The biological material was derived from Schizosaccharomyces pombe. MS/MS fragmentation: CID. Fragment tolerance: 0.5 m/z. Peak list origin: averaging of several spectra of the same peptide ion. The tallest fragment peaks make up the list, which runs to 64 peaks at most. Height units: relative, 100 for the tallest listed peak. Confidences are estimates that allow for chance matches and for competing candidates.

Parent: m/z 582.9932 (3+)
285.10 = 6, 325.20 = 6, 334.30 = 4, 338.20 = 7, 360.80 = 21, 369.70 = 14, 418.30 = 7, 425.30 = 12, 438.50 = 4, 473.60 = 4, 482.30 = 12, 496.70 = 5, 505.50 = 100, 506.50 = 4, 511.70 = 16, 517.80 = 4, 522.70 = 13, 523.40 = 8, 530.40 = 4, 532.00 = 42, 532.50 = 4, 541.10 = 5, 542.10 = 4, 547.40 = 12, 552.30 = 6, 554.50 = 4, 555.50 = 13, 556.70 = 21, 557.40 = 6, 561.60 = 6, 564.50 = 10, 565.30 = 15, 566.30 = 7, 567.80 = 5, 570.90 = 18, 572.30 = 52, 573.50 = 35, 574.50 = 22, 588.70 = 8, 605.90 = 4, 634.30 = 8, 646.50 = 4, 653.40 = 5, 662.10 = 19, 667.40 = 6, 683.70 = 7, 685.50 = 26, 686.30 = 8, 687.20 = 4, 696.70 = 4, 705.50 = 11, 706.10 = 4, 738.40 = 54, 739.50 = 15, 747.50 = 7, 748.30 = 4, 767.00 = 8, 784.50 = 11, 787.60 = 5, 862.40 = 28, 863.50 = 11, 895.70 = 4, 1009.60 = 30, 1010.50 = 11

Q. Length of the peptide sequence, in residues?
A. 15 residues in total.

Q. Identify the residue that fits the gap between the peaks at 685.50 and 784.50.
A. The gap amounts to 99.00; the matching residue is valine (V) at residue mass 99.07.

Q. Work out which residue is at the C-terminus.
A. Arginine, i.e. R.

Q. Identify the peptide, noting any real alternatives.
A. RPAIQTAPQVLFSYR [0.99]

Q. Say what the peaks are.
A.
338.20	y2
425.30	y3
572.30	y4
685.50	y5
784.50	y6
1009.60	y8
505.50	y8++
747.50	y13++
325.20	b3
738.40	b7
369.70	b7++
418.30	b8++
482.30	b9++
532.00	b10++
662.10	b12++
705.50	b13++
360.80	b7-H2O++
739.50	b7 iso1
1010.50	y8 iso1

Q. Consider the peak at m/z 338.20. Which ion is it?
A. mz=338.20; ion=y2; description=the last 2 residues (YR), charge 1+